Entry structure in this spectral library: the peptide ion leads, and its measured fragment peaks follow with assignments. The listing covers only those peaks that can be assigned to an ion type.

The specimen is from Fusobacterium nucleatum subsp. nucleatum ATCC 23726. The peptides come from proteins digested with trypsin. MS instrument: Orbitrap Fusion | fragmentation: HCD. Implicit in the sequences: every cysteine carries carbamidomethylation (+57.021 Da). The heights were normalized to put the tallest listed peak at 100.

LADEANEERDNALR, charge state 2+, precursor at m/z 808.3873
BEGIN PEAKS
157.134 | 17 (a2+),
158.092 | 10 (y1-NH3+),
175.119 | 79 (y1+),
185.128 | 29 (b2+),
271.177 | 11 (y2-NH3+),
288.204 | 10 (y2+),
300.156 | 25 (b3+),
316.114 | 15 (ADE internal),
359.240 | 7 (y3+),
429.198 | 7 (b4+),
437.231 | 22 (y7++),
456.257 | 10 (y4-NH3+),
473.284 | 72 (y4+),
588.312 | 21 (y5+),
594.293 | 41 (y10++),
649.808 | 13 (y11-H2O++),
658.814 | 100 (y11++),
716.328 | 12 (y12++),
727.385 | 11 (y6-NH3+),
799.382 | 18 (parent-H2O++),
799.877 | 29 (parent-NH3++),
856.428 | 16 (y7-NH3+),
985.471 | 15 (y8-NH3+),
1099.515 | 27 (y9-NH3+),
1143.492 | 40 (b10+),
1170.551 | 18 (y10-NH3+),
1257.535 | 7 (b11+),
1299.590 | 8 (y11-NH3+),
1300.580 | 12 (a12+),
1328.577 | 12 (b12+),
1413.663 | 25 (a13+),
1441.658 | 18 (b13+)
END PEAKS
Conf.: 99%

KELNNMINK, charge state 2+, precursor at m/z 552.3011
BEGIN PEAKS
104.053 | 6 (immonium M),
129.102 | 100 (y1-H2O+),
130.086 | 29 (y1-NH3+),
147.113 | 69 (y1+),
240.135 | 16 (b2-H2O+),
241.119 | 5 (b2-NH3+),
243.146 | 5 (y2-H2O+),
244.129 | 10 (y2-NH3+),
258.145 | 25 (b2+),
261.156 | 27 (y2+),
342.178 | 10 (LNN internal),
357.214 | 3 (y3-NH3+),
359.175 | 3 (NMI internal),
360.134 | 7 (NNM internal),
371.230 | 3 (b3+),
374.241 | 6 (y3+),
468.246 | 3 (b4-NH3+),
473.219 | 7 (LNNM internal),
505.282 | 3 (y4+),
543.786 | 3 (parent-NH3++),
582.289 | 11 (b5-NH3+),
599.316 | 8 (b5+),
713.330 | 8 (b6-NH3+),
730.356 | 8 (b6+),
733.367 | 5 (y6+),
843.441 | 3 (b7+),
846.451 | 11 (y7+),
957.483 | 3 (b8+),
958.472 | 3 (y8-NH3+),
975.494 | 9 (y8+)
END PEAKS
Conf.: 90%